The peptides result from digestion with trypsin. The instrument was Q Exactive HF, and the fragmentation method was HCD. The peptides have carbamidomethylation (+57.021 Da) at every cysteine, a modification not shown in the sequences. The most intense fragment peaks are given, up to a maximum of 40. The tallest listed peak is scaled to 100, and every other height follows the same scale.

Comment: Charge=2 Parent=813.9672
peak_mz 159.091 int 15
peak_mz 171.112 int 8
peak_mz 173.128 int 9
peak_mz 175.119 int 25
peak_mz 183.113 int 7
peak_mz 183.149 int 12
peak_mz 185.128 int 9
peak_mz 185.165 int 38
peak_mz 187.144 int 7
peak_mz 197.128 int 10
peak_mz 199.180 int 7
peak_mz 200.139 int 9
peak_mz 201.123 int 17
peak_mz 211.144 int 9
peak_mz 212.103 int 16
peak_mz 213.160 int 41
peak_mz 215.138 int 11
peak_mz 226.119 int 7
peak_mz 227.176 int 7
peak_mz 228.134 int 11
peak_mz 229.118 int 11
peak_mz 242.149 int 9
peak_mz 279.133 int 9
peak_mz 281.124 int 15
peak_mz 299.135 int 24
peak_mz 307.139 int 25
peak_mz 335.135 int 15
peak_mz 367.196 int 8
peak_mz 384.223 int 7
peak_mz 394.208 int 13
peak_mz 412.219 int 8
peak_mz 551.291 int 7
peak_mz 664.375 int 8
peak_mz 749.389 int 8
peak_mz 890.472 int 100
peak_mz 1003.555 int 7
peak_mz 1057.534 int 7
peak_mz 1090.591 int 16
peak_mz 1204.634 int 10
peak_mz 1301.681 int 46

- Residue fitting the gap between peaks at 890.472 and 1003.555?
  The residue mass of leucine or isoleucine (L/I) is 113.084, which matches the gap of 113.083.

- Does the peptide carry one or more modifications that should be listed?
  No, there is none to report.

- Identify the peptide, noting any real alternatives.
  VIIPNSLPEIFTGAR (99%)

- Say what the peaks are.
  173.13,int(SL-CO)
175.12,y1
183.11,int(SL-H2O)
183.15,int(IP-CO)
185.17,a2
199.18,int(II-CO)
201.12,int(SL)
211.14,int(IP)
212.10,int(PN)
213.16,b2
227.18,int(II)
281.12,int(PNS-H2O)
299.14,int(PNS)
412.22,int(IPNS)
551.29,y5
664.38,y6
890.47,y8
1003.56,y9
1090.59,y10
1204.63,y11
1301.68,y12